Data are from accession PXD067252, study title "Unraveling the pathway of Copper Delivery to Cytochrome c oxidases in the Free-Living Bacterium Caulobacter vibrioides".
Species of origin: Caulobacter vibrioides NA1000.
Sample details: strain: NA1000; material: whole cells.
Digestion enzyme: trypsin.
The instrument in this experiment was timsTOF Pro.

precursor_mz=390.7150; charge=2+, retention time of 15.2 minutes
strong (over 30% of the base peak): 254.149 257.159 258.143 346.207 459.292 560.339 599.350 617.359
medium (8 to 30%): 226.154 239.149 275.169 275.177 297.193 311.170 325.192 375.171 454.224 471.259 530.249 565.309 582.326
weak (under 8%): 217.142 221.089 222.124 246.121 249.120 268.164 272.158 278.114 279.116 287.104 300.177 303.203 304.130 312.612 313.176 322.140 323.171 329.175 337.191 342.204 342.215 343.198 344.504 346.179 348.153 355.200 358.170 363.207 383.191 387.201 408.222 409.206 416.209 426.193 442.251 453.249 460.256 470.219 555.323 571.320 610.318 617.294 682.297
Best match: YGTLAQK (99%)
Formula: C35H57N9O11; Calculated monoisotopic mass: 779.4178 Da; Precursor mass error: -3.0 ppm; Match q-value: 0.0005; Order not fixed by the main ion series: Q6-K7
Fragment assignments: {"617.359": "y6+", "560.339": "y5+", "459.292": "y4+", "346.207": "y3+", "599.350": "y6-H2O+", "258.143": "y2-NH3+", "257.159": "y2-H2O+", "275.169": "y2+", "221.089": "b2+", "343.198": "int. GTLA", "322.140": "b3+", "272.158": "y5-NH3++", "300.177": "y6-H2O++", "304.130": "b3-H2O+", "617.294": "b6-NH3+"}